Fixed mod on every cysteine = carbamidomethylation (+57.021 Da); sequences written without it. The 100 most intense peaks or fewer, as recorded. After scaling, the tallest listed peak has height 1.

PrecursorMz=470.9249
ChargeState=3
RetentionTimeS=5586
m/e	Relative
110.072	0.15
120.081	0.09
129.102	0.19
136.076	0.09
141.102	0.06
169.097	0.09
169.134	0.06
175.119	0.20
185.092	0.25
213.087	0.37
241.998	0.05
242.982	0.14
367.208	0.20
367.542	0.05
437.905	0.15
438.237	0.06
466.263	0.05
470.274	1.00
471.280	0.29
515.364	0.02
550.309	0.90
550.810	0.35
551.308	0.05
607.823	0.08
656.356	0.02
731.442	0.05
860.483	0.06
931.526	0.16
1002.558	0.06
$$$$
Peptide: VPDPAAETDLVKR (confident, 99%)
Mods: none
Molecular formula: C61H103N17O21
Calculated mass: 1409.7514 Da
Backbone bonds with an ion: 9 of 12
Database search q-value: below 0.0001
From protein: 3-isopropylmalate dehydratase large subunit (leuC, Q88LE8)
Residues: 309-321
Measured neutral mass: 1409.753 Da
Peak annotations:
  141.10 internal PA-CO
  169.10 internal PA
  169.13 a2
  175.12 y1
  185.09 internal PD-CO
  213.09 internal PD
  367.21 y10+++
  367.54 y10+++ iso1
  437.91 y12+++
  438.24 y12+++ iso1
  466.26 y8++
  515.36 y4
  550.31 y10++
  550.81 y10++ iso1
  551.31 y10++ iso2
  607.82 y11++
  656.36 y12++
  731.44 y6
  860.48 y7
  931.53 y8
  1002.56 y9

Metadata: The sample comes from Pseudomonas putida KT2440. Sample conditions: strain: PaW85 (KT2440 isogenic); material: whole cells; genotype: truA deletion; medium: M9 glucose + casamino acids; time: mid-log phase. Proteins were subjected to digestion with trypsin. The measurements were made on LTQ Orbitrap XL.